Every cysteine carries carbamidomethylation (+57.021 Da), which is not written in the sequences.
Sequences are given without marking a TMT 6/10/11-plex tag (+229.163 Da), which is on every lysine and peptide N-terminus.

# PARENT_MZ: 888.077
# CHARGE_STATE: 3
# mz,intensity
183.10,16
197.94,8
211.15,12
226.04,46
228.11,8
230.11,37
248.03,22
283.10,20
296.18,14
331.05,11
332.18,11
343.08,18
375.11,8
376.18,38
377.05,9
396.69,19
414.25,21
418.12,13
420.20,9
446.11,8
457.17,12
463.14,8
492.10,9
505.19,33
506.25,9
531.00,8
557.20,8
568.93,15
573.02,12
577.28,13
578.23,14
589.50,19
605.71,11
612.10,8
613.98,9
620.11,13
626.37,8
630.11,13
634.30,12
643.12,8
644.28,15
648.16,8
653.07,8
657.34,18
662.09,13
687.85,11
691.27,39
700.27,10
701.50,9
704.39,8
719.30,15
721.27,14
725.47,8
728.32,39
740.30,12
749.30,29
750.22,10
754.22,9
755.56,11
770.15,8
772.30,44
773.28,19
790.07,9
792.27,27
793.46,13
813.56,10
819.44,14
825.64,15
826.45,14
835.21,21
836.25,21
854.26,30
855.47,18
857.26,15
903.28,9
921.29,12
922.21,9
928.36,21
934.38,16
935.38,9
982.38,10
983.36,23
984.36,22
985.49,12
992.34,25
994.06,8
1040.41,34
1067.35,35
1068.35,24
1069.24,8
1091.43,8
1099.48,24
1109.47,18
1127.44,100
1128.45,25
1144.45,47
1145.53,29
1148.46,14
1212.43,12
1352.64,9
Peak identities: b(9) at 1127.44; b(19)++ at 1144.45; b(5) at 691.27; y(1) at 376.18; b(8) at 1040.41; y(2) at 505.19; b(6) at 854.26; y(5)-H3PO4 at 792.27; y(7)-H3PO4 at 992.34; b(9) isotope at 1128.45; a(9) at 1099.48; b(7) at 983.36; b(2) at 414.25; b(1) at 343.08; b(9)-H2O at 1109.47; y(4)-H3PO4 at 721.27; b(3) at 577.28; y(5)-H3PO4 isotope at 793.46; y(9)-H3PO4 at 1212.43; y(6)-H3PO4 at 921.29; b(4) at 634.30; b(11) at 1352.64; y(1) isotope at 377.05; y(2) isotope at 506.25
Assignment: LAYGGYEGSPQGYAEAS(ph)M(ox)EK
Match confidence: very high
Mods: phosphorylation on S17 and oxidation on M18
Theoretical neutral mass: 2661.2075 Da
Matched intensity: 35%
Bonds covered: 12 of 19
Protein match: Tensin-2 (TNS2, Q63HR2)
Protein positions: 621-640
Organism: Homo sapiens

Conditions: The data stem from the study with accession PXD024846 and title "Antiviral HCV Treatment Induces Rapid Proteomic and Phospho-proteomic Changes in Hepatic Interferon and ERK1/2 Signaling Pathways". Species of origin: Homo sapiens. Experimental condition: material: liver biopsy; clinical group: chronic hepatitis C virus infection; treatment: before and after direct-acting antiviral therapy mixed in TMT plex. For these measurements the instrument was Orbitrap Fusion. Fragment tolerance: 0.5 m/z.